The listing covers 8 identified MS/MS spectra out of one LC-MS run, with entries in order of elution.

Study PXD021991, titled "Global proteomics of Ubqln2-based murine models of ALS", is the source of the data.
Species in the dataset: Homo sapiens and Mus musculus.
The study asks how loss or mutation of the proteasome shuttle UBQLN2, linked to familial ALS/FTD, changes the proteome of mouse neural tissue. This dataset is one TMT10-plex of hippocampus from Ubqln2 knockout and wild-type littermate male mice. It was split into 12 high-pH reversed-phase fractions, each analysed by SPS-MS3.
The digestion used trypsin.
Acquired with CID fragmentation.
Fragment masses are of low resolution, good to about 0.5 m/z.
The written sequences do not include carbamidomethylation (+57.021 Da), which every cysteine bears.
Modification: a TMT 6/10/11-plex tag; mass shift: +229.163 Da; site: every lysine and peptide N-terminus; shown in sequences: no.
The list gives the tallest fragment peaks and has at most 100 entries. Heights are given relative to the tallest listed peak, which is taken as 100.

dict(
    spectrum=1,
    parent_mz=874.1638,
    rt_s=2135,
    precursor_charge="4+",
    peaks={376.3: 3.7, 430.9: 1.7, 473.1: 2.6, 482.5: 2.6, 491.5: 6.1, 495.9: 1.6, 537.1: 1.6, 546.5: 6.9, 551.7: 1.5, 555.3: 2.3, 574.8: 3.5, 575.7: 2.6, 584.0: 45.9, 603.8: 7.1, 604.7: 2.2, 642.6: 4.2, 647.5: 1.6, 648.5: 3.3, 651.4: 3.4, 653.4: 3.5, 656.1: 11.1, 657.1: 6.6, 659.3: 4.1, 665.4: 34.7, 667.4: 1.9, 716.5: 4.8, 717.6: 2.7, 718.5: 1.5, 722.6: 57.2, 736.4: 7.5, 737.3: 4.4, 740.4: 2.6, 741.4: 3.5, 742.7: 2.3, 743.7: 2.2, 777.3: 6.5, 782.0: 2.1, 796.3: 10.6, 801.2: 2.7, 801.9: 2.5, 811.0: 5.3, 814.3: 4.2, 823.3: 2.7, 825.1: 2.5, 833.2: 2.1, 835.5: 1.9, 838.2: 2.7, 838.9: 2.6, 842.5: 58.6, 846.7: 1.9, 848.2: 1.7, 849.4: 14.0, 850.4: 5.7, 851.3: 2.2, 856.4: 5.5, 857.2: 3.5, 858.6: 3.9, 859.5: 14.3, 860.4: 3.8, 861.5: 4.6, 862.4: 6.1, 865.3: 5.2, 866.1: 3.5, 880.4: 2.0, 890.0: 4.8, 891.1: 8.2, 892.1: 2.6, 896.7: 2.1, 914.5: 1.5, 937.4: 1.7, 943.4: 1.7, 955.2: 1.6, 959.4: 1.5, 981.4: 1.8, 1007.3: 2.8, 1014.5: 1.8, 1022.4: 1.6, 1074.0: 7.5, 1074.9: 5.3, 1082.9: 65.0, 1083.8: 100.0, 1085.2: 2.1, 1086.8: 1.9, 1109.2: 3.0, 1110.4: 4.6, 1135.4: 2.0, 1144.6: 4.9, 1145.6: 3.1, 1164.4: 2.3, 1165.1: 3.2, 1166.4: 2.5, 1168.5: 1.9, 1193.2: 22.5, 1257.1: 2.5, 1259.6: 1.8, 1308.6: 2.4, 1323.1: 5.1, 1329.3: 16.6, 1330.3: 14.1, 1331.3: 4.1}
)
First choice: M[Oxidation]CQASGTQGYPCEGTGEEVKPCSEK 99%
Species: Mus musculus
Identified fragments: y1 376.3, y5 849.4, y12^2+ 890.0, y15^2+ 1082.9, y15^3+ 722.6, y17^2+ 1193.2, y20^3+ 891.1, b3 665.4, b4 736.4, b5 823.3, b9 1166.4, b9^2+ 584.0, b10 1329.3, b6-18 862.4, b4 M+1 737.3, y5 M+1 850.4, b10 M+1 1330.3

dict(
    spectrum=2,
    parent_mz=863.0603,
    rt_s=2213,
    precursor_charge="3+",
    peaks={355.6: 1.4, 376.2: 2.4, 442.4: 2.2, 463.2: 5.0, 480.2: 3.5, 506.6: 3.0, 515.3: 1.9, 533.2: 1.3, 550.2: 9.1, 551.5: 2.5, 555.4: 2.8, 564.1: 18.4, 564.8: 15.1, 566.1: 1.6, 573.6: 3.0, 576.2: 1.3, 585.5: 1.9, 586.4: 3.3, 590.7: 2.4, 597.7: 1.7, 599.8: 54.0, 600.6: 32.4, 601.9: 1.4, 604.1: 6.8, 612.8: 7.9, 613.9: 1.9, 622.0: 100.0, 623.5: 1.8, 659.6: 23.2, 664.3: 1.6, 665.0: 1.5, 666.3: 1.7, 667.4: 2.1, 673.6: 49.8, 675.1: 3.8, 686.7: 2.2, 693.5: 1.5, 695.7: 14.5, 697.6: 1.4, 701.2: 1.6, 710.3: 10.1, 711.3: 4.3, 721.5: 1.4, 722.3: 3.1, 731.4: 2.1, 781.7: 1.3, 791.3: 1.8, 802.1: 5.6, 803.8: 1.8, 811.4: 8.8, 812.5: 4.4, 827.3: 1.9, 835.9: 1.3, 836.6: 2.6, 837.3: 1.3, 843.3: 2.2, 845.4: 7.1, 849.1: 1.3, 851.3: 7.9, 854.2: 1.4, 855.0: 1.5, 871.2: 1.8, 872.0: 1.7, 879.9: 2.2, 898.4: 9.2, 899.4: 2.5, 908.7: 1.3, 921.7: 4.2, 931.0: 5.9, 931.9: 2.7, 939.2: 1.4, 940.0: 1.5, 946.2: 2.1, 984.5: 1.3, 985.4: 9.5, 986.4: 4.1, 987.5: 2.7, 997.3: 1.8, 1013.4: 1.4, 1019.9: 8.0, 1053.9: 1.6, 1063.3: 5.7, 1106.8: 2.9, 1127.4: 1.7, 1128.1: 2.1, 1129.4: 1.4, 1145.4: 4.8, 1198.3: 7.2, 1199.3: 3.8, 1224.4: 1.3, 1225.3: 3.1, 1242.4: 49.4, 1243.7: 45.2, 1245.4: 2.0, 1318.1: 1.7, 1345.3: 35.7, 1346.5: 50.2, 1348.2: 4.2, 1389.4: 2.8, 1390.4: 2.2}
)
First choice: LHGEGCEDAFPCSSTCSSK 99%
Species: Mus musculus
Identified fragments: y1 376.2, y2 463.2, y3 550.2, y4 710.3, y5 811.4, y6 898.4, y7 985.4, y8 1145.4, y9 1242.4, y9^2+ 622.0, y10^2+ 695.7, b2 480.2, b7^2+ 506.6, b8^2+ 564.1, b9 1198.3, b9^2+ 599.8, b10 1345.3, b10^2+ 673.6, b13^2+ 845.4, y4 M+1 711.3, y5 M+1 812.5, y6 M+1 899.4, y7 M+1 986.4, b9 M+1 1199.3

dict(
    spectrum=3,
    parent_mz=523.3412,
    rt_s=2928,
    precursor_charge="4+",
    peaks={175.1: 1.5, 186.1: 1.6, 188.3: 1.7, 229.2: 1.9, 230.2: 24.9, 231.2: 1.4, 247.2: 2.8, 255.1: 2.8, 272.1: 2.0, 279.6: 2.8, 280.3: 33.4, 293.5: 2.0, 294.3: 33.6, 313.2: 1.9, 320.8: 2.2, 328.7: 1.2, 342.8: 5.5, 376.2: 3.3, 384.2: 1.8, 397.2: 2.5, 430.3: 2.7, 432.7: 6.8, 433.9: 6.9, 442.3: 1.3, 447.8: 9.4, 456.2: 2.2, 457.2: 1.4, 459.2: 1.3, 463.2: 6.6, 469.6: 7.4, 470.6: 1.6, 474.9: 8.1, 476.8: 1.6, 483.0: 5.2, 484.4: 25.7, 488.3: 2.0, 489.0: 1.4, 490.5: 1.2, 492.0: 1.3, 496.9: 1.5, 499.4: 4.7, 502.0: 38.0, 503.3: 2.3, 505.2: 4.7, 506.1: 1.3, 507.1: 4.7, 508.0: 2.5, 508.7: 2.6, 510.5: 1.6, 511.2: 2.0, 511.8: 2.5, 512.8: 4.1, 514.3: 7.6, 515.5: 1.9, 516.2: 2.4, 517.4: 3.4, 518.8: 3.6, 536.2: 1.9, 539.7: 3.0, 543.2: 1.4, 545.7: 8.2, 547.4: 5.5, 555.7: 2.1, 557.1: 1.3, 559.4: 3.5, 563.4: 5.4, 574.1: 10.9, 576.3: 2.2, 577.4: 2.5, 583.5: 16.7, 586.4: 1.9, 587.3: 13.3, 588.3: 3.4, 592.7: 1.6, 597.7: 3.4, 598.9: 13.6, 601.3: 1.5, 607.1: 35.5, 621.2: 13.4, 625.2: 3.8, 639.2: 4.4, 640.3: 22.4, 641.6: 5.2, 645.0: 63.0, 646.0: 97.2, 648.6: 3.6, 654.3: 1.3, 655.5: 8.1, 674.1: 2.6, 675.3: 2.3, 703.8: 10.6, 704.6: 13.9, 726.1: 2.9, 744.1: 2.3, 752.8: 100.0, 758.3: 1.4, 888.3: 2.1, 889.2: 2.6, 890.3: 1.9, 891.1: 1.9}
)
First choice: KPPLAQKPSIAPR 99%
Species: Mus musculus
Identified fragments: y4 456.2, y6 640.3, y6^2+ 320.8, y7^2+ 499.4, y8^2+ 563.4, y9^2+ 598.9, y10^2+ 655.5, y11^2+ 703.8, y12^2+ 752.8, y12^3+ 502.0, b1 587.3, b1^2+ 294.3, b4^2+ 447.8, b6^2+ 547.4, b7^2+ 726.1, b7^3+ 484.4, b9^3+ 545.7, b10^3+ 583.5, b11^3+ 607.1, b1 M+1 588.3

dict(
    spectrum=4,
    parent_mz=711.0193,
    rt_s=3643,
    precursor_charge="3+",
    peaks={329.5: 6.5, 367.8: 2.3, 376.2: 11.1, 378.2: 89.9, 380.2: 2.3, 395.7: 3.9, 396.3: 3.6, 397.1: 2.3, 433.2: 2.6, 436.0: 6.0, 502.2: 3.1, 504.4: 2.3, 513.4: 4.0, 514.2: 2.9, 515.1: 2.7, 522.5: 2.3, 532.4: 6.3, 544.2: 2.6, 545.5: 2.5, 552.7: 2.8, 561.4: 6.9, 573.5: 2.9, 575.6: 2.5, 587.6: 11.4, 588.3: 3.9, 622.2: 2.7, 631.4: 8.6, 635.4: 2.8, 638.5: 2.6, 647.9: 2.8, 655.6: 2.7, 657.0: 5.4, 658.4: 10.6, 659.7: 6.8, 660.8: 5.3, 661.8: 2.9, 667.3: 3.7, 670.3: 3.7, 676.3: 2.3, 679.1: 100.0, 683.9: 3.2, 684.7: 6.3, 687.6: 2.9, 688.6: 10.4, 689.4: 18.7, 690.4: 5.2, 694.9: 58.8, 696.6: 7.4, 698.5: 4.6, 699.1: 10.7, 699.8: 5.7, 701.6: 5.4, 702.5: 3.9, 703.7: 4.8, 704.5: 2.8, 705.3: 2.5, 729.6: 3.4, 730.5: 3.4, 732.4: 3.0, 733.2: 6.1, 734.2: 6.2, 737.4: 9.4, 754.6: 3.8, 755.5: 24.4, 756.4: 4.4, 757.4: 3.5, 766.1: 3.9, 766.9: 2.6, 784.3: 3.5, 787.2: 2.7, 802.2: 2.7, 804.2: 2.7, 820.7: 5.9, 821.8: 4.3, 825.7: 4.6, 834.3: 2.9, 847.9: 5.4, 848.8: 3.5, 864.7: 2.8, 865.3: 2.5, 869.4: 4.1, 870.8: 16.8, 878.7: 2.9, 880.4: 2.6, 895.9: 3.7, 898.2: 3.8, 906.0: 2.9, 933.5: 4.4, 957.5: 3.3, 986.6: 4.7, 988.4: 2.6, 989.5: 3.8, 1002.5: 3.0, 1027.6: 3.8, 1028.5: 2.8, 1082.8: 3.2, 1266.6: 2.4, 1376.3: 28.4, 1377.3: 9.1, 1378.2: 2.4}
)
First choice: ESETGFM[Oxidation]FSDPPGQK 99%
Identified fragments: y1 376.2, y2 504.4, y3 561.4, y4 658.4, y5 755.5, y5^2+ 378.2, y7 957.5, b4 676.3, b6 880.4, b7 1027.6, b8^2+ 587.6, b9^2+ 631.4, b10^2+ 688.6, b11^2+ or y5-18 737.4, y5 M+1 756.4, b7 M+1 1028.5

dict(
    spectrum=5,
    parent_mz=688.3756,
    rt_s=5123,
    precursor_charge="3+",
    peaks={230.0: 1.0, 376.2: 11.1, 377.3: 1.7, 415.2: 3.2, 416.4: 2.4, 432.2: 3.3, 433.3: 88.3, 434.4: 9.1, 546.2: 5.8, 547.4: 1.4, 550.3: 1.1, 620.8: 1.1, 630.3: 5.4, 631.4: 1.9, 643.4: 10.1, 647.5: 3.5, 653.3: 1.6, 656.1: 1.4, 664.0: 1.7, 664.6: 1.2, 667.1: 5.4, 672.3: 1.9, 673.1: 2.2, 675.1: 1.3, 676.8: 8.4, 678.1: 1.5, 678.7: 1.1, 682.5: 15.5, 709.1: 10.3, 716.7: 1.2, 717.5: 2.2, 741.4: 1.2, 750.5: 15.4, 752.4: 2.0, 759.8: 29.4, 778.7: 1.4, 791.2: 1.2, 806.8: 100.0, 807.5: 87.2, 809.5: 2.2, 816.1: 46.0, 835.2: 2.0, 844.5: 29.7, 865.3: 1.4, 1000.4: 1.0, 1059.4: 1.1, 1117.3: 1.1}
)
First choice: AETVSPGEVDAMTLGK 99%
Species: Mus musculus
Identified fragments: y1 376.2, y2 433.3, y3 546.2, y4 647.5, b4 630.3, b11^2+ 643.4, b12^2+ 709.1, b13^2+ 759.8, b14^2+ 816.1, b15^2+ 844.5, y2-18 415.2, b13-18^2+ 750.5, b14-18^2+ 806.8, prec-18^3+ 682.5, y1 M+1 377.3, y2 M+1 434.4, y3 M+1 547.4, b4 M+1 631.4

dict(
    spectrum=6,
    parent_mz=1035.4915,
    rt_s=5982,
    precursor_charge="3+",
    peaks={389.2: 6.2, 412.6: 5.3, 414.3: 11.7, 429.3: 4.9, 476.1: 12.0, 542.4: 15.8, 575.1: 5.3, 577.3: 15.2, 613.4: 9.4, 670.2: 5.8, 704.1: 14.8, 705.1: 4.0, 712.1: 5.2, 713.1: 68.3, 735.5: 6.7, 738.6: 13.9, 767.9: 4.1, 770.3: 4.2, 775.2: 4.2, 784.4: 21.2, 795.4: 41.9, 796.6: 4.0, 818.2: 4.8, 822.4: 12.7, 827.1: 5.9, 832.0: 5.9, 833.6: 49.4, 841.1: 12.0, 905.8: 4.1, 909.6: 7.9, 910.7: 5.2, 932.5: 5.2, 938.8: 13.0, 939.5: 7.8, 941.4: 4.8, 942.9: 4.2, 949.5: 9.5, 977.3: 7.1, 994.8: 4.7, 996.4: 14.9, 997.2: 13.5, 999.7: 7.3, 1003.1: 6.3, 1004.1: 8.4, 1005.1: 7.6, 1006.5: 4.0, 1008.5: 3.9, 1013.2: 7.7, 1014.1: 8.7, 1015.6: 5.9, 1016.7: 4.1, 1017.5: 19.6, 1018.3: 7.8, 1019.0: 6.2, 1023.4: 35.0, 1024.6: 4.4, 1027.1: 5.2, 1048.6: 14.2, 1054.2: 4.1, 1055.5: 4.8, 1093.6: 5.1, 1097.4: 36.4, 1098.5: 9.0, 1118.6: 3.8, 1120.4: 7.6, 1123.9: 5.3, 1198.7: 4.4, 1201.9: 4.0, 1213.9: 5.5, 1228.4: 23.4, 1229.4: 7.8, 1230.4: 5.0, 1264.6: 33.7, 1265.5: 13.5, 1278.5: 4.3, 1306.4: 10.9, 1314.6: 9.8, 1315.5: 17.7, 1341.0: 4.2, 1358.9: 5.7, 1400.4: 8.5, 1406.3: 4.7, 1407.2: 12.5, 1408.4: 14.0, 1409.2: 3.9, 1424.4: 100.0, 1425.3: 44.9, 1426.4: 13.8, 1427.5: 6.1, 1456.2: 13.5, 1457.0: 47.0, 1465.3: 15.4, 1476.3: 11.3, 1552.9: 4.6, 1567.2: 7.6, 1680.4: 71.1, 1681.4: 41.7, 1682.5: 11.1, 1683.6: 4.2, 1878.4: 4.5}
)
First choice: AIQAGYSQDDECIPVMTSSNMTSTIR 99%
Species: Mus musculus
Identified fragments: y3 389.2, y4 476.1, y5 577.3, y7 822.4, y9 996.4, y10 1097.4, y11 1228.4, y13 1424.4, y13^2+ 713.1, b2 414.3, b3 542.4, b4 613.4, b5 670.2, b6 833.6, b8 1048.6, b10 1278.5, b12^2+ 784.4, b13^2+ 841.1, b15^2+ 938.8, b21^2+ 1264.6, b22^2+ 1315.5, b25-18^2+ 1457.0, y11 M+1 1229.4, y13 M+1 1425.3

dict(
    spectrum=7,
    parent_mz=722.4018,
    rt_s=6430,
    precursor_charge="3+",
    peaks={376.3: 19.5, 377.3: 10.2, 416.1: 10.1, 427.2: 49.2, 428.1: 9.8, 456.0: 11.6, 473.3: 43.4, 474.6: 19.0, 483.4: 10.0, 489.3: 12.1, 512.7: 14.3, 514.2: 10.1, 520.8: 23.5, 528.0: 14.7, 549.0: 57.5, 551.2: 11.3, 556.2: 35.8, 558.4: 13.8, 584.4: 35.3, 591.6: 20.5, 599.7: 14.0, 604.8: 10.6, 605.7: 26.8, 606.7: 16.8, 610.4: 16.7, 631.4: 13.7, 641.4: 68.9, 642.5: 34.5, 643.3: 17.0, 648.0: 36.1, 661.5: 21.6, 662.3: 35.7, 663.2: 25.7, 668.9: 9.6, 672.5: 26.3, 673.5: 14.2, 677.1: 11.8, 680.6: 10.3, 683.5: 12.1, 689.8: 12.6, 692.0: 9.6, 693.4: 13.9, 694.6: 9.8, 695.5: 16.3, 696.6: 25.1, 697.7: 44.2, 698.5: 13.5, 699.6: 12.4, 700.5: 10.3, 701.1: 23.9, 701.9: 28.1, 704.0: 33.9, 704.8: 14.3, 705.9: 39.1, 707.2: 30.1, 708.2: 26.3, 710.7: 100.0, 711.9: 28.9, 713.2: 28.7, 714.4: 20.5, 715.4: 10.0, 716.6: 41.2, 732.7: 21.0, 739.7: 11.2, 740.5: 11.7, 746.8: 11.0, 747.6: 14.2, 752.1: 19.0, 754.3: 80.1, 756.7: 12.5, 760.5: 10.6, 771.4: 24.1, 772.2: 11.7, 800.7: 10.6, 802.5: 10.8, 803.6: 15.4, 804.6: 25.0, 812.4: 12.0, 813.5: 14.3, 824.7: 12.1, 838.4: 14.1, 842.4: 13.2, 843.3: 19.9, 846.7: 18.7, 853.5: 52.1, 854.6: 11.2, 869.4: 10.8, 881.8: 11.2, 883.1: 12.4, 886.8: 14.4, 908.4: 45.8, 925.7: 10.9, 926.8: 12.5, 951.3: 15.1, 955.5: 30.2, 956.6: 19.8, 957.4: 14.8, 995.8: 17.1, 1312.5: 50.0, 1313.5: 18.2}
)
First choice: ILQPMLDASNPDPAPK 90%
Identified fragments: y1 376.3, y2 473.3, y4 641.4, y6 853.5, y6^2+ 427.2, y8^2+ 528.0, b3 584.4, b5 812.4, b11^2+ 705.9, b10-18^2+ 648.0, b8^2+ or a3 556.2, prec-18^3+ 716.6, y4 M+1 642.5, y6 M+1 854.6

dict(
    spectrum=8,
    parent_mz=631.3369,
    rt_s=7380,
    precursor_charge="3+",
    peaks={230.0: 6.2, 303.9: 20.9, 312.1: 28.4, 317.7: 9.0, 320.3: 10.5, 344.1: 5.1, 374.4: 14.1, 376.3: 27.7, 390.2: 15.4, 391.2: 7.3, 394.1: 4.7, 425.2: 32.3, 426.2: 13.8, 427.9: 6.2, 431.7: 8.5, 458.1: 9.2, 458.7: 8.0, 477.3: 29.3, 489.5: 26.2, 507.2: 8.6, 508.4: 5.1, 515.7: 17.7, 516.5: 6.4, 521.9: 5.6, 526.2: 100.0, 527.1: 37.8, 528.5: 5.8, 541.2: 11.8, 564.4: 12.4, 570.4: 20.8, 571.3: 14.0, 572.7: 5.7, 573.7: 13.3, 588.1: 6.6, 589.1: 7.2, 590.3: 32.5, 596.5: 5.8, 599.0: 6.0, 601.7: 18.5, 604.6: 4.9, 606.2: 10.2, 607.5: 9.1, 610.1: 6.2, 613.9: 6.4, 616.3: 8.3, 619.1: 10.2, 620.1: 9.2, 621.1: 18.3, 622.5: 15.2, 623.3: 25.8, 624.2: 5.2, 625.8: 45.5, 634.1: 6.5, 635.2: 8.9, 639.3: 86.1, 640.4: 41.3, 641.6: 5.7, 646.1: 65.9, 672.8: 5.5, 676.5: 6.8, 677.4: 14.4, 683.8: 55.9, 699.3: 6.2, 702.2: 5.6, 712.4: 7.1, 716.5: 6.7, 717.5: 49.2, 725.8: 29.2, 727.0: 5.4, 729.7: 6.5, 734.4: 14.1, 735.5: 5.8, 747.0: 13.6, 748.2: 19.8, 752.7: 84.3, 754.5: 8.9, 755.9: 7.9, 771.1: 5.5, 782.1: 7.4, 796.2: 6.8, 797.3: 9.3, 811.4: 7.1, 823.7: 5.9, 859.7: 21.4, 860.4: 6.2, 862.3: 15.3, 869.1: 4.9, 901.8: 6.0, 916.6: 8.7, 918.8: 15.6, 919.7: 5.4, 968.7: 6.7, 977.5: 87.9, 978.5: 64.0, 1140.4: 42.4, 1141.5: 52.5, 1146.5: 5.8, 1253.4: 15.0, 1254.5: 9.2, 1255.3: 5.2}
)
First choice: CPFIDDYILTLHR 99%
Species: Mus musculus
Identified fragments: y2 312.1, y3 425.2, y4 526.2, y5 639.3, y5^2+ 320.3, y7^2+ 458.1, y8^2+ 515.7, y9^2+ 573.7, b1 390.2, b3 634.1, b5 862.3, b6 977.5, b6^2+ 489.5, b7 1140.4, b8 1253.4, b9^2+ 683.8, b12^2+ 859.7, y9-18^2+ 564.4, b3-18 616.3, a3 606.2, b10^2+ or y6-18 734.4, y4 M+1 527.1, y5 M+1 640.4, b6 M+1 978.5, b8 M+1 1254.5